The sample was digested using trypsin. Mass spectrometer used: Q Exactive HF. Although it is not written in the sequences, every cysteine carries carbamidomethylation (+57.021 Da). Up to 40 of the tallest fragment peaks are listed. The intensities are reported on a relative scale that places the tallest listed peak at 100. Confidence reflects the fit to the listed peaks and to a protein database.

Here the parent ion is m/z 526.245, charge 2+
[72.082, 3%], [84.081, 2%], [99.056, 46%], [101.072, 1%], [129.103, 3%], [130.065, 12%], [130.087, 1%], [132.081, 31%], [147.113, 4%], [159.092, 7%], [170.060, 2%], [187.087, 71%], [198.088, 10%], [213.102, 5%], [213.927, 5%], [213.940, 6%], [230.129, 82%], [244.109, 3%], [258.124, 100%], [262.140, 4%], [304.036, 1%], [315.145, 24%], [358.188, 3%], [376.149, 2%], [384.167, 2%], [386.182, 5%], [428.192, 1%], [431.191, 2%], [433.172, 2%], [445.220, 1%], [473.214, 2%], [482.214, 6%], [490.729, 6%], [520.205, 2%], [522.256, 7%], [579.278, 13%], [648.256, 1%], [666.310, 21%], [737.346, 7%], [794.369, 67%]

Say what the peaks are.
147.113: y1, 262.140: y2, 522.256: y4, 579.278: y5, 666.310: y6, 737.346: y7, 794.369: y8, 490.729: y9²⁺, 258.124: b2, 315.145: b3, 386.182: b4, 473.214: b5, 129.103: y1-H2O, 130.087: y1-NH3, 482.214: y9-NH3²⁺, 230.129: a2, 358.188: a4, 445.220: a5, 244.109: internal-WG, 376.149: internal-PYD, 433.172: internal-GPYD, 84.081: immonium K-NH3, 159.092: immonium W

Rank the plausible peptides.
AWGASGPYDK, 99%

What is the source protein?
Transketolase (CNAG_07445, J9VL23), residues 635 to 644.

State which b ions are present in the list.
b2, b3, b4 and b5.

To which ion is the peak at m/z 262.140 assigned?
Ion: y2. m/z: 262.140. Corresponds to the last 2 residues (DK), charge 1+.